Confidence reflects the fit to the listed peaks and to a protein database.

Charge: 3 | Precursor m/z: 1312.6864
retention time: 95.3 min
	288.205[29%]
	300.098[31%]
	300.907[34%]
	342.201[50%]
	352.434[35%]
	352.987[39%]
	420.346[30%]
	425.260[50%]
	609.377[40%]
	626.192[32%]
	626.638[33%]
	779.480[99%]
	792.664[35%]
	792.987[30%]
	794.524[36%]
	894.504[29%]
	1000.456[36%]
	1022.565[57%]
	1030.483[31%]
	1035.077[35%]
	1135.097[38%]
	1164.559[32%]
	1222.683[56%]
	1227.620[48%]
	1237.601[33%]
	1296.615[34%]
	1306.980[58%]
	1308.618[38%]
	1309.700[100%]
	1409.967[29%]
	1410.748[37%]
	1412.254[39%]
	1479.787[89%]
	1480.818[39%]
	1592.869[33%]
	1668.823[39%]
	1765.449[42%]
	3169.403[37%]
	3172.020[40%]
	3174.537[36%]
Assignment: LDLLEEKEGSLSPASVGSDTLSDLGISSLQDGLALHIR, uncertain, 60%
Precursor neutral mass: 3935.037 Da
Assignments: y2 (288.21), b3 (342.20), y3 (425.26), y5 (609.38), y7 (779.48), y8 (894.50), y9 (1022.57), y11 (1222.68), b11 (1227.62), precursor-NH3+++ (1306.98), y12 (1309.70), y14 (1479.79), y15 (1592.87), b16 (1668.82)

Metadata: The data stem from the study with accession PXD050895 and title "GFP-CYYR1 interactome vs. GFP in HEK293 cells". Biological source: Homo sapiens. Conditions of this sample: strain: HEK293; material: cell lysate; extract: GFP-Trap affinity pull-down. Protease: trypsin. Instrument: Q Exactive HF-X; fragmentation: HCD.